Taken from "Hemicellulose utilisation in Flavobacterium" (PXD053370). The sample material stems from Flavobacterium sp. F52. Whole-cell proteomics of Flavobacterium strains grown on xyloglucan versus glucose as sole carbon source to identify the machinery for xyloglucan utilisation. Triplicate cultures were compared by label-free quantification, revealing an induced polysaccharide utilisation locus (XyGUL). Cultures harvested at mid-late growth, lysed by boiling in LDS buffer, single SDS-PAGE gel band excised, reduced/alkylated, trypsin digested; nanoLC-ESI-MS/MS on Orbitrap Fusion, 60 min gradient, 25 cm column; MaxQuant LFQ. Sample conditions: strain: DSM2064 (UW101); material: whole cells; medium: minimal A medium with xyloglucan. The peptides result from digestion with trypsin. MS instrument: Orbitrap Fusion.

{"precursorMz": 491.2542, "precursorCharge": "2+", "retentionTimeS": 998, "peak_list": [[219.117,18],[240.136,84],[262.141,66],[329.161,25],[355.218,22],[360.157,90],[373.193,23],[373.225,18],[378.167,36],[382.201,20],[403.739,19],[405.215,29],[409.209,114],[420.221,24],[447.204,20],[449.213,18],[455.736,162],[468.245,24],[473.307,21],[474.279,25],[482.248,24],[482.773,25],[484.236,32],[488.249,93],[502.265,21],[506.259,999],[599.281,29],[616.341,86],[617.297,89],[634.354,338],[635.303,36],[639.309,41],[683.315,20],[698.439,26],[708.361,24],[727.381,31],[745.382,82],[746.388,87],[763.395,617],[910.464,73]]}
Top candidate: AFEKPFDK
Chance of being right: 99%
Theoretical neutral mass: 980.4967 Da
Residues the ladder does not order: D7-K8
Matched peaks: y2 262.141, internal-PFD 360.157, y6-H2O 2+ 373.193, internal-KPF 373.225, y6 2+ 382.201, internal-FEK 405.215, y3 409.209, y7 2+ 455.736, p-H2O 2+ 482.248, y4-H2O 488.249, internal-FEKP 502.265, y4 506.259, y5-H2O 616.341, y5 634.354, y6-H2O 745.382, y6 763.395, y7 910.464